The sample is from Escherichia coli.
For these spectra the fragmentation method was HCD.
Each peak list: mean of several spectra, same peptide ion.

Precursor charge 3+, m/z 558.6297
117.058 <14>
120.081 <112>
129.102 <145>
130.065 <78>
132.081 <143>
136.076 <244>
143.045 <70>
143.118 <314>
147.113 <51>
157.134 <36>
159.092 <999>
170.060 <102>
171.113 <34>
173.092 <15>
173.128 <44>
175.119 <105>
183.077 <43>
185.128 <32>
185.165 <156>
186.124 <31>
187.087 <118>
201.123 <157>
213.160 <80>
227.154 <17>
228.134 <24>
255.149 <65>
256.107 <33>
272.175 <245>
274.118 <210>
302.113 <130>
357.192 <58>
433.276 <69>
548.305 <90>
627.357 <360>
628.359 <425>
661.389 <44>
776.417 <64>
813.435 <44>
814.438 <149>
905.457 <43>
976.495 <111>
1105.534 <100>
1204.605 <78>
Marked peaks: 159.092 imm. W; 143.118 a2; 129.102 y1-H2O; 976.495 y9; 1105.534 y10; 548.305 y5; 1204.605 y11; 433.276 y4; 776.417 y7; 357.192 b3; 147.113 y1; 661.389 y6; 905.457 y8; 171.113 b2
ID: GLWIVEAEDIDTGKK (prob. 0.99)
Mods: none
Calculated monoisotopic mass: 1672.8672 Da
Intensity explained: 40%
Bonds covered: 11 of 14
Protein match: Aerobic glycerol-3-phosphate dehydrogenase (glpD, P13035)
Residues: 180-194